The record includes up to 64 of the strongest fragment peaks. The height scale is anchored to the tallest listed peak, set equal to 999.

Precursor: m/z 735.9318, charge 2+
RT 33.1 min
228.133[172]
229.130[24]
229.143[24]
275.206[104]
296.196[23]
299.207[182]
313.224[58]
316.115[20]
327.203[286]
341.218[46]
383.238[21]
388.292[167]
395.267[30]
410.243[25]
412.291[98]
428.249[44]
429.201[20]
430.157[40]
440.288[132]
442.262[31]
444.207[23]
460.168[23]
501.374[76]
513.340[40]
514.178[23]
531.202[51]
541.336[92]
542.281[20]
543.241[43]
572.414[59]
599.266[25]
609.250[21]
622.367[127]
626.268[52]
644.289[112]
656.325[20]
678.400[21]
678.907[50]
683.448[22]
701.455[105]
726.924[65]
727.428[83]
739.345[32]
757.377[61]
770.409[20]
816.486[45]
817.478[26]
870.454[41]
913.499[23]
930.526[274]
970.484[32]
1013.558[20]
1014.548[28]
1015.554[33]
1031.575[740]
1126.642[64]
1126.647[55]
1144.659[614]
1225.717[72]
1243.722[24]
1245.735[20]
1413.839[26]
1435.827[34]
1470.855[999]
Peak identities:
y2 275.206
y3 388.292
y4 501.374
y5 572.414
y6 701.455
y7 816.486
y8 930.526
y9 1031.575
y10 1144.659
y11 1243.722
y11++ 622.367
y12++ 678.907
y13 1413.839
b3 228.133
b4 327.203
b5 440.288
b6 541.336
b8 770.409
b10 970.484
y6-H2O 683.448
y8-NH3 913.499
y9-H2O 1013.558
y9-NH3 1014.548
y10-H2O 1126.647
y11-H2O 1225.717
a4 299.207
a5 412.291
a6 513.340
precursor-H2O++ 726.924
precursor 1470.855
internal-DEA 316.115
internal-VLTN 428.249
internal-DEAI 429.201
internal-NDEA 430.157
internal-LTND 444.207
internal-TNDE 460.168
precursor-H2O++ isotope 727.428
y9-NH3 isotope 1015.554
Rank 1: GGLVLTNDEAIIKK - secure, 99%
Molecular formula: C65H115N17O21 | Monoisotopic mass: 1469.8453 Da | Intensity explained: 84% | Bonds covered: 12 of 13 | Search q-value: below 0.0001 | Order not fixed by the main ion series: none

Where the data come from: Organism(s): Caulobacter vibrioides NA1000. Experimental condition: strain: NA1000; material: whole cells. For digestion, trypsin was used. These spectra were measured on timsTOF Pro.